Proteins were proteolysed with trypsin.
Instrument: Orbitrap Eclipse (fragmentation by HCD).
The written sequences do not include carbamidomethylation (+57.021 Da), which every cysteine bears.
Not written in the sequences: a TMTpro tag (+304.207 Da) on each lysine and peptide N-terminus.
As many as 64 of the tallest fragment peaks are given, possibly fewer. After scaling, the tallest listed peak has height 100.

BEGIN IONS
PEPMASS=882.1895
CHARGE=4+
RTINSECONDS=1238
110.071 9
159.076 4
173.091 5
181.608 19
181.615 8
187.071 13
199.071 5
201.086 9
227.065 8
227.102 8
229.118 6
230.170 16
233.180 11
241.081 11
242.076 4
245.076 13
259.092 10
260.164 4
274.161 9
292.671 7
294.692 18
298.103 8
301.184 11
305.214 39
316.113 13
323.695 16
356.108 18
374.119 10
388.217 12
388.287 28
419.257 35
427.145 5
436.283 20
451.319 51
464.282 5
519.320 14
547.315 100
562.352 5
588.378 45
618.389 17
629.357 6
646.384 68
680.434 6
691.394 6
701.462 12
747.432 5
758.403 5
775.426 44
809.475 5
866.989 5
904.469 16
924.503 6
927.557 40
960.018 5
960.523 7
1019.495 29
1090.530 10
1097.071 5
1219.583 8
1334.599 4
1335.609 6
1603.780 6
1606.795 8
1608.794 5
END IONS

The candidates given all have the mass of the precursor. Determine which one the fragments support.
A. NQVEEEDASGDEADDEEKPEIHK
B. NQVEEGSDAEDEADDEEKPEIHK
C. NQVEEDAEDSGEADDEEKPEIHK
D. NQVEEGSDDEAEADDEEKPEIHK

C

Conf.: 0.99
Interpreted peaks:
immonium H: 110.071
DA-CO internal: 159.076
AE-CO internal: 173.091
DA internal: 187.071
AE internal: 201.086
ED-H2O internal: 227.065
PE internal: 227.102
VE internal: 229.118
EE-H2O internal: 241.081
ED internal: 245.076
EE internal: 259.092
y2^2: 294.692
EDA-H2O internal: 298.103
whole tag: 305.214
EDA internal: 316.113
EED-H2O internal: 356.108
EED internal: 374.119
b1: 419.257
y1: 451.319
y5^2: 464.282
a2: 519.320
b2: 547.315
EK internal: 562.352
y2: 588.378
a3: 618.389
b3-NH3: 629.357
b3: 646.384
y6^2: 680.434
EEK internal: 691.394
y3: 701.462
a4: 747.432
b4-NH3: 758.403
b4: 775.426
y8^2: 809.475
y9^2: 866.989
b5: 904.469
y10^2: 924.503
y5: 927.557
y11^2: 960.018
y11^2 13C: 960.523
b6: 1019.495
b7: 1090.530
b8: 1219.583
b9: 1334.599
b9 13C: 1335.609